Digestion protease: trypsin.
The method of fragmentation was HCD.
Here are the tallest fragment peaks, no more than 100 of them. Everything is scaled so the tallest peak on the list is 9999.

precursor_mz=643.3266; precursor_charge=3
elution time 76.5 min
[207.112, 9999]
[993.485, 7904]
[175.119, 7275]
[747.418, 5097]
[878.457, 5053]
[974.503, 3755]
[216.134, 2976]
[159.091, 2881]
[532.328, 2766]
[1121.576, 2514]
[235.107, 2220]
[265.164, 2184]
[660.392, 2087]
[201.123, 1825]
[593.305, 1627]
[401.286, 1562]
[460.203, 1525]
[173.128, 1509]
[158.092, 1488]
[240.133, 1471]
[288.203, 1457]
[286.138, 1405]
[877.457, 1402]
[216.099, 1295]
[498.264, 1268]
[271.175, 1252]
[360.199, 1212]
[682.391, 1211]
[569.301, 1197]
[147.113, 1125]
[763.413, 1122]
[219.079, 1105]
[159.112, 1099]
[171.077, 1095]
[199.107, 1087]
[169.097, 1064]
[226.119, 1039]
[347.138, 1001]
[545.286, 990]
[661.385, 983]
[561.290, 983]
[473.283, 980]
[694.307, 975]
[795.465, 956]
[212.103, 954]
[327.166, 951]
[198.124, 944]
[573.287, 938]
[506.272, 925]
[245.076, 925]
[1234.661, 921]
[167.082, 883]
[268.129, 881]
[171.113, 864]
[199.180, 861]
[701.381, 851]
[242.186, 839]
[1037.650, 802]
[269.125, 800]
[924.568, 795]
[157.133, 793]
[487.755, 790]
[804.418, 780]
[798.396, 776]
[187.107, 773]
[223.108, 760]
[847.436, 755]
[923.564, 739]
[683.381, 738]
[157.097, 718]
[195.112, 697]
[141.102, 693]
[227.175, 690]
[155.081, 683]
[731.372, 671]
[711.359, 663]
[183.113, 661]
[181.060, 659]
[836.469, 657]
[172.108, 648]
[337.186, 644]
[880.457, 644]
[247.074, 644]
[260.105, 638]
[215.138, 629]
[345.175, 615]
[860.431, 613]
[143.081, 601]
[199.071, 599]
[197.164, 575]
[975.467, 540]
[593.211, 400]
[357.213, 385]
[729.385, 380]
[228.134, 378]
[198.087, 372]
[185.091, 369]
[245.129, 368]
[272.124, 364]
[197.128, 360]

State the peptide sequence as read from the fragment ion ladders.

Precursor m/z = 643.3266, charge = 3+, neutral mass = 1926.958 Da.

y fragments, read from the C-terminus, starting with one water and one proton (19.018):
y1 175.119: +156.101 = R
y2 288.203: +113.084 = L/I
y3 401.286: +113.083 = L/I
y4 532.328: +131.042 = M
y5 660.392: +128.064 = Q
y6 747.418: +87.026 = S
y7 878.457: +131.039 = M
y8 993.485: +115.028 = D
y9 1121.576: +128.091 = K
y10 1234.661: +113.085 = L/I
MH+ - last y ion: 693.30 = a gap, not read here

We read the b series from the N-terminus, starting from a proton (1.007):
b2 235.107: +234.100 = a mass that would fit A + Y, or F + S, or H + P
b 694.307: +459.200 = a gap, not read here

Combined: {234.100}{459.200}LKDMSQMLLR. These steps give only the mass of each gap. L is written for L/I.

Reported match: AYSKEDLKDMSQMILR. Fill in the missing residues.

- AY: calculated 234.100, observed 234.100
- SKED: calculated 459.197, observed 459.200
Whole peptide: calculated 1926.954 Da, measured 1926.958.

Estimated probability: 0.99
Peak assignments: 207.112 a2 | 993.485 y8 | 175.119 y1 | 747.418 y6 | 878.457 y7 | 216.134 int(SK) | 532.328 y4 | 1121.576 y9 | 235.107 b2 | 660.392 y5 | 401.286 y3 | 460.203 int(SKED) | 158.092 y1-NH3 | 288.203 y2 | 216.099 int(SQ) | 271.175 y2-NH3 | 219.079 int(MS) | 347.138 int(MSQ) | 561.290 y9(2+) | 694.307 b6 | 327.166 int(SKE-H2O) | 198.124 int(SK-H2O) | 245.076 int(ED) | 1234.661 y10 | 199.180 int(IL-CO) | 242.186 int(LK) | 847.436 y14(2+) | 227.175 int(IL) | 247.074 int(DM) | 260.105 int(QM) | 345.175 int(SKE) | 975.467 y8-H2O | 357.213 int(DLK) | 198.087 int(SQ-H2O)